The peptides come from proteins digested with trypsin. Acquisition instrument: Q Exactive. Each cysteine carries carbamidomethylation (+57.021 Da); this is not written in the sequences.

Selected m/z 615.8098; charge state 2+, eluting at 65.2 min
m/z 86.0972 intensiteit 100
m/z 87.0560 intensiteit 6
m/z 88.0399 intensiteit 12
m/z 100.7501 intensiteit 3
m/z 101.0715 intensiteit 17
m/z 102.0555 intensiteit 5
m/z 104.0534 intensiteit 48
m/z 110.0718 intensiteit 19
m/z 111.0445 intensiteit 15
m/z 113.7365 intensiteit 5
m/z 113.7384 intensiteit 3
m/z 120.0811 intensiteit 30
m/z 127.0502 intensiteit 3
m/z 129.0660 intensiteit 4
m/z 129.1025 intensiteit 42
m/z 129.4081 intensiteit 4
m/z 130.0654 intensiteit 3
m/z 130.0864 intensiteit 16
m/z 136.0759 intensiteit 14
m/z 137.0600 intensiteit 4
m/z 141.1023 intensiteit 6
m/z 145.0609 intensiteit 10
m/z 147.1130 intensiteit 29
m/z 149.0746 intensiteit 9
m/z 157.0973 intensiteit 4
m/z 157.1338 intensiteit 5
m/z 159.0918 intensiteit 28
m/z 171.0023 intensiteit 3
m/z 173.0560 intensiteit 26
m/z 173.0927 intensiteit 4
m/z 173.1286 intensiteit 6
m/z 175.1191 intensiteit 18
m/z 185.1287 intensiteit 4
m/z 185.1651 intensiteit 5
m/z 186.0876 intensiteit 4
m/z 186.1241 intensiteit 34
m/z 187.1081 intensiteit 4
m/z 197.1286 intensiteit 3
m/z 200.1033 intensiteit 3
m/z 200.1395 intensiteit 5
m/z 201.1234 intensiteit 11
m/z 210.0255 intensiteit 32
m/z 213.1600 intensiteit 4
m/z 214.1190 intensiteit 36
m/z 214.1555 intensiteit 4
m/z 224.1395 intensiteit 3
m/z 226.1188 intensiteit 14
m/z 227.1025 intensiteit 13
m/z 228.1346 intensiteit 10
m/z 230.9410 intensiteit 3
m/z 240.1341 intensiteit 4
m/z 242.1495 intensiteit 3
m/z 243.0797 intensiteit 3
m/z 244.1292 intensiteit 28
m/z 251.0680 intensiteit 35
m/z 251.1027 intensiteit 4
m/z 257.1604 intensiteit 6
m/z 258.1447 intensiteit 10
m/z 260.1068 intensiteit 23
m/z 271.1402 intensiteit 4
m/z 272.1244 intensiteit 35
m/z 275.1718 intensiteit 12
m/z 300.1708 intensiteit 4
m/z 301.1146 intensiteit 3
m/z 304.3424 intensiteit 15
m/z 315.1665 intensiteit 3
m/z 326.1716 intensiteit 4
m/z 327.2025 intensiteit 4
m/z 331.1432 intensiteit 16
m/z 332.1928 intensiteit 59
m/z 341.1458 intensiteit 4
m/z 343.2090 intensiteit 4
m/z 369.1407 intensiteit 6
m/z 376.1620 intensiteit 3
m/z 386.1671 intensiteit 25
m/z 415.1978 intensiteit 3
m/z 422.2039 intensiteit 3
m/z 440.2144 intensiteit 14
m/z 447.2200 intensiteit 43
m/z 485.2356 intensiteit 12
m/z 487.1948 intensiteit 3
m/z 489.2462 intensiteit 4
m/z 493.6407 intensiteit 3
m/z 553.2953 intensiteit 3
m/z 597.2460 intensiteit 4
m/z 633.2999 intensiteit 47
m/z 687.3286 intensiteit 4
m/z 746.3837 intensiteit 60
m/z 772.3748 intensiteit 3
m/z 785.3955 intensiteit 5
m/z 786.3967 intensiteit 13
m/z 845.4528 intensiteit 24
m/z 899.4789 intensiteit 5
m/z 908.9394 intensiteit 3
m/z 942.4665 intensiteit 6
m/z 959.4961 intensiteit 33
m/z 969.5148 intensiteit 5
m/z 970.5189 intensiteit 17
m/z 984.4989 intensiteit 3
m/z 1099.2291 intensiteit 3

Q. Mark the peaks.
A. y1 at 147.1130; y2 at 275.1718; y3 at 332.1928; y4 at 447.2200; y5 at 633.2999; y6 at 746.3837; y7 at 845.4528; y8 at 959.4961; b2 at 173.0560; b3 at 272.1244; b4 at 386.1671; b5 at 485.2356; y1-H2O at 129.1025; y1-NH3 at 130.0864; y2-H2O at 257.1604; y2-NH3 at 258.1447; y3-NH3 at 315.1665; y8-NH3 at 942.4665; b4-NH3 at 369.1407; a1 at 88.0399; a2 at 145.0609; a3 at 244.1292; internal GV at 157.0973; internal VL-CO at 185.1651; internal GQ at 186.0876; internal VN-CO at 186.1241; internal VL at 213.1600; internal VN at 214.1190; internal GVN at 271.1402; internal LW at 300.1708; internal DGQ at 301.1146; internal NVL at 327.2025; internal LWD at 415.1978; internal WDGQ at 487.1948; imm L/I at 86.0972; imm N at 87.0560; imm Q at 101.0715; imm W at 159.0918

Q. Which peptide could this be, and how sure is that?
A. DGVNVLWDGQK
P(correct): 99%